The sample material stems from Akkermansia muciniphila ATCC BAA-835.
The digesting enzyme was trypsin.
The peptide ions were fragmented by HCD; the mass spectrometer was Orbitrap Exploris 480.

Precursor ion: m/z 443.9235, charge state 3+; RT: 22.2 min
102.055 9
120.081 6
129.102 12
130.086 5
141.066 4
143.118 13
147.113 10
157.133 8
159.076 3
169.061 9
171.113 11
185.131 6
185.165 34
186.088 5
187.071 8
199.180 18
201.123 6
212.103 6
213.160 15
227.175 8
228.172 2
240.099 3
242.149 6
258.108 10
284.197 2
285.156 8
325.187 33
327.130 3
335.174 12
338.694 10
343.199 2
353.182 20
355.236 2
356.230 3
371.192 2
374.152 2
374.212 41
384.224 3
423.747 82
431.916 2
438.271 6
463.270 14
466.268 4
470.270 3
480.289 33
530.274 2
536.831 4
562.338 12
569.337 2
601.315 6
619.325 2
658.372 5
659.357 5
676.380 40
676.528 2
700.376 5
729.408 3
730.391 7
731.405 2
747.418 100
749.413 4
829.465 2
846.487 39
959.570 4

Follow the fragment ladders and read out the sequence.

Taking the precursor at m/z 443.9235 with its charge of 3+, we get a neutral mass of 1328.749 Da.

Series: y; read from: C-terminus; start: water plus a proton (19.018):
y1 147.113: +128.095 = K
y3 335.174: +188.061 = a gap, perhaps G + M, or S + T
y4 463.270: +128.096 = K
y5 562.338: +99.068 = V
y6 676.380: +114.042 = N
y7 747.418: +71.038 = A
y8 846.487: +99.069 = V
y9 959.570: +113.083 = L/I
Difference between MH+ and the last y ion: 370.19 = an unassigned stretch

The b series goes from the N-terminus, and its starting value is a proton (1.007):
b? 187.071: +186.064 = a gap, perhaps W, or A + D, or E + G
b? 258.108: +71.037 = A
b? 371.192: +113.084 = L/I

These steps get as far as <gap 186.064>ALLVANVK<gap 188.061>K, leaving the gaps open. I and L are not distinguished.

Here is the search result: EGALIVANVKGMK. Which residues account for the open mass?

The gap of 186.064 is EG, calculated 186.064.
The gap of 188.061 is GM, calculated 188.062.
Whole peptide: calculated 1328.749 Da, measured 1328.749.

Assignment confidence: confident
Peak assignments:
| m/z | ion |
|---|---|
| 102.055 | a1 |
| 129.102 | y1-H2O |
| 130.086 | y1-NH3 |
| 143.118 | internal VA-CO |
| 147.113 | y1 |
| 159.076 | a2 |
| 169.061 | b2-H2O |
| 171.113 | internal VA |
| 185.165 | internal IV-CO |
| 186.088 | internal AN |
| 187.071 | b2 |
| 199.180 | internal LI-CO |
| 213.160 | internal IV |
| 227.175 | internal LI |
| 228.172 | internal VK |
| 240.099 | b3-H2O |
| 242.149 | internal GAL |
| 258.108 | b3 |
| 284.197 | internal IVA |
| 285.156 | internal VAN |
| 335.174 | y3 |
| 338.694 | y6++ |
| 343.199 | a4 |
| 353.182 | b4-H2O |
| 355.236 | internal GALI |
| 371.192 | b4 |
| 374.212 | y7++ |
| 384.224 | internal VANV |
| 423.747 | y8++ |
| 463.270 | y4 |
| 466.268 | b5-H2O |
| 480.289 | y9++ |
| 536.831 | y10++ |
| 562.338 | y5 |
| 659.357 | y6-NH3 |
| 676.380 | y6 |
| 730.391 | y7-NH3 |
| 747.418 | y7 |
| 829.465 | y8-NH3 |
| 846.487 | y8 |
| 959.570 | y9 |